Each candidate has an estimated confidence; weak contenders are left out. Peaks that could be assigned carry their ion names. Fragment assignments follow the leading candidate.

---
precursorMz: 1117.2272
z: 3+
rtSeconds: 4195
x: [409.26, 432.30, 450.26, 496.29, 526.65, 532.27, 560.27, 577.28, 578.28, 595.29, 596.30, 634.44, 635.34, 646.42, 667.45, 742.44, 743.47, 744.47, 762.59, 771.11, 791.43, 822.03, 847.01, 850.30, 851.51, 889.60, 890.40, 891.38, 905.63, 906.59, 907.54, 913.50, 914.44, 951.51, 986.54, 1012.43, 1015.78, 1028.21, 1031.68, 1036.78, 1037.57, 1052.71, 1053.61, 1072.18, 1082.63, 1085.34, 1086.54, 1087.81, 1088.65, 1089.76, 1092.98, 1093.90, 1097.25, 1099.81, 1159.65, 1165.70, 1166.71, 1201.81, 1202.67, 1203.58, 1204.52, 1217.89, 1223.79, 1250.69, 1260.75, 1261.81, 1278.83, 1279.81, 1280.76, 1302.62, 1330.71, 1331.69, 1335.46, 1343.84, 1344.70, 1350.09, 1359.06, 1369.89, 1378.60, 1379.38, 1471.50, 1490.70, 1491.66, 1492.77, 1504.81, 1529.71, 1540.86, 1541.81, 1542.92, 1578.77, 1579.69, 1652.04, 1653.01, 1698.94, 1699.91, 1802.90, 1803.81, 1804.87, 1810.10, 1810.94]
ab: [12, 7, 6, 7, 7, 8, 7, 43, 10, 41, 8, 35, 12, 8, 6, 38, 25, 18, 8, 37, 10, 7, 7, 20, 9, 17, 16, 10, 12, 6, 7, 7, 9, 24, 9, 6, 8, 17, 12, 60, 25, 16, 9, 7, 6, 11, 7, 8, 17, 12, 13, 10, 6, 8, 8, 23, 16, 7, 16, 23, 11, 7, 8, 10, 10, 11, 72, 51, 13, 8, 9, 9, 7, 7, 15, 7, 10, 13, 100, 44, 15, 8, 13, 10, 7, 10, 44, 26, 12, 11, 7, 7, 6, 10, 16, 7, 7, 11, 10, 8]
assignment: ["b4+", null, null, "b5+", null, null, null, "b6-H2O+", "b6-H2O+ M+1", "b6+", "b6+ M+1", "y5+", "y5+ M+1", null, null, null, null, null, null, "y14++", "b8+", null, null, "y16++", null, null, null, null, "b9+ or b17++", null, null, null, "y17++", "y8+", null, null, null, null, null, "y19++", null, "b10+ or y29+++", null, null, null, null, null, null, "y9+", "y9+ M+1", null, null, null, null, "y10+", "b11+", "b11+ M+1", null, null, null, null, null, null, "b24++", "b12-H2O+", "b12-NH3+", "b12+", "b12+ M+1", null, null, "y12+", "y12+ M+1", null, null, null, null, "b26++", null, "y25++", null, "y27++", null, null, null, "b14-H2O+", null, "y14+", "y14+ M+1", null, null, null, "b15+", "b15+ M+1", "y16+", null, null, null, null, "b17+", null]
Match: HGVDSVPVNFLLPFEGTPLGNAHTTDNFTPR (99%)
Calculated mass: 3348.6527 Da | Error: +2.1 ppm | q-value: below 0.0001 | From protein: Biotin synthase (bioB, A0A9X5R0E4) | Measured neutral mass: 3348.660 Da | Residues whose order the peaks leave open: H1-D4, P7-V8, N9-L11, P13-F14, G16-T17, P18-L19, G20-N21, T25-D26, N27-R31

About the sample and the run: The specimen is from Cutibacterium granulosum DSM 20700. The protease here was trypsin. The fragmentation method was CID, and the measurements were made on Orbitrap Fusion Lumos. Fragment m/z values are accurate only to about 0.5.